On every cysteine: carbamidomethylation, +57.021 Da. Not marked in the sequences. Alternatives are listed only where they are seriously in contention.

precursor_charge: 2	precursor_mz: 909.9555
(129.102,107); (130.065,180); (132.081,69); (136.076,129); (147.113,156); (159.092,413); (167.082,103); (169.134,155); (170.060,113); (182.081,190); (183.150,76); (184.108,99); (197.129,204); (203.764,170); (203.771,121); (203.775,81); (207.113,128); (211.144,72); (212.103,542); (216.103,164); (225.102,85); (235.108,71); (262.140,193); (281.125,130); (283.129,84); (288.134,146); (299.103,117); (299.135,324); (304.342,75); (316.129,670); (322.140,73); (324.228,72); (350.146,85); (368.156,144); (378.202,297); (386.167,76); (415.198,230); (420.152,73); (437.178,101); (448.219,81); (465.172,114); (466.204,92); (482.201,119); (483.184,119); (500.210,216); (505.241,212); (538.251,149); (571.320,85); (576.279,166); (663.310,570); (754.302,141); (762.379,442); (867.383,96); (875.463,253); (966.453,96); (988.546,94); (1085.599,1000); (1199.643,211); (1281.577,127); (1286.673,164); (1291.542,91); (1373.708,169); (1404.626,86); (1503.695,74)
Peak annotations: 147.113 = y1 +K, 262.140 = y2 +D, 448.219 = y3 +W, 505.241 = y4 +G, 576.279 = y5 +A, 663.310 = y6 +S, 762.379 = y7 +V, 875.463 = y8 +I, 988.546 = y9 +I, 1085.599 = y10 +P, 1199.643 = y11 +N, 1286.673 = y12 +S, 1373.708 = y13 +S, 235.108 = b2 +FS, 129.102 = y1-H2O, 207.113 = a2, 281.125 = internal SPN-H2O, 299.135 = internal SPN, 324.228 = internal PII, 386.167 = internal SPNS, 500.210 = internal PNSSN, 159.092 = imm. W
Proposed sequence: FSPNSSNPIIVSAGWDK (near certain)
Modified residues: none
Chemical formula: C82H123N21O26
Theoretical neutral mass: 1817.8948 Da
Precursor mass error: +0.9 ppm
Explained intensity: 47%
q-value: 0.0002
Precursor neutral mass: 1817.896 Da
Order not fixed by the main ion series: F1-S2, P3-N4

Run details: Cleavage enzyme: trypsin. Instrument | Q Exactive.